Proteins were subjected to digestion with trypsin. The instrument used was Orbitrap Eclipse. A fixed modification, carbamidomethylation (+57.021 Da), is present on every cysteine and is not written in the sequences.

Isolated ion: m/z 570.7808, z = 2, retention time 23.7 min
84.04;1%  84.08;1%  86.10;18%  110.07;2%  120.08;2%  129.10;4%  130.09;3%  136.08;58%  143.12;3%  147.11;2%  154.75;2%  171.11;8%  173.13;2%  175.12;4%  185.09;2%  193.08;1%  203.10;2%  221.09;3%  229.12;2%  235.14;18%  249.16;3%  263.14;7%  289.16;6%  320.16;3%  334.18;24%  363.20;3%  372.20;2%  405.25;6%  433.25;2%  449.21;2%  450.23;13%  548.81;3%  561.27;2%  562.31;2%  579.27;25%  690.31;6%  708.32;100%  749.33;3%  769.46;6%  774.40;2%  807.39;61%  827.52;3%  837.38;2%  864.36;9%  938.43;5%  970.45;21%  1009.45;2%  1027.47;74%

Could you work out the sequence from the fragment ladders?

The precursor m/z of 570.7808 at charge 2+ translates to a neutral mass of 1139.547 Da.

y series from the C-terminal end, starting value H2O + H+ (19.018):
y1 175.12: +156.10 = R
y3 363.20: +188.08 = a gap that may be G + M, or S + T (this step gives no order)
y4 450.23: +87.03 = S
y5 579.27: +129.04 = E
y6 708.32: +129.05 = E
y7 807.39: +99.07 = V
y8 970.45: +163.06 = Y
y9 1027.47: +57.02 = G
Final y -> MH+: 113.08 = L/I

b series, read from the N-terminus, beginning at a proton (1.007):
b2 171.11: +170.10 = a gap that may be A + V, or G + L/I (this step gives no order)
b3 334.18: +163.07 = Y

Combined: LGYVEES[188.08]R. These steps give only the mass of each gap. Mass does not tell L from I, so L stands for either.

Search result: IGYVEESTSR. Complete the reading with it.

188.08: TS, 188.080 by calculation
Calculated mass 1139.546 Da; observed 1139.547 Da.

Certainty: firm
Matched peaks: 84.04: imm(E-H2O), 86.10: imm(L/I), 136.08: imm(Y), 143.12: a_2, 171.11: b_2, 175.12: y_1, 221.09: internal GY, 229.12: internal VE, 235.14: internal YV-CO, 263.14: internal YV, 320.16: internal GYV, 334.18: b_3, 363.20: y_3, 449.21: internal GYVE, 450.23: y_4, 561.27: y_5-H2O, 579.27: y_5, 690.31: y_6-H2O, 708.32: y_6, 807.39: y_7, 970.45: y_8, 1009.45: y_9-H2O, 1027.47: y_9